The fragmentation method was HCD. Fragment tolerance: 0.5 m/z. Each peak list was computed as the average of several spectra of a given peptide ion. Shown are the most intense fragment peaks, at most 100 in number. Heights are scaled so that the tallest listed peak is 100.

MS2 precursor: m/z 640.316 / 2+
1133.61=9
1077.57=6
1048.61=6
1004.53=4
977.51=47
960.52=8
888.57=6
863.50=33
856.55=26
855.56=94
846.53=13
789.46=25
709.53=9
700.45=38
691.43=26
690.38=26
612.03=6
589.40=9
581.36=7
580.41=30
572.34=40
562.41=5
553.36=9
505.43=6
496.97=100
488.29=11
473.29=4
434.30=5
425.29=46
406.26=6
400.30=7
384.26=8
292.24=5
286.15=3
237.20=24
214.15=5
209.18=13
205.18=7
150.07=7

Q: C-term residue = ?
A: Lysine (K).

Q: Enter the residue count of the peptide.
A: 11 amino acid residues.

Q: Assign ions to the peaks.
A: {"y4-NH3": 400.30, "b4": 425.29, "y8^2": 496.97, "y5-H2O": 562.41, "b5": 572.34, "y5": 580.41, "y5 iso1": 581.36, "y10^2": 612.03, "b6": 700.45, "b7-NH3": 846.53, "y7": 855.56, "y7 iso1": 856.55, "b7": 863.50, "b8-NH3": 960.52, "b8": 977.51, "a9": 1048.61, "b10": 1133.61}

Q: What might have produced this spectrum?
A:
#1 GMVHFQYNVGK, 99%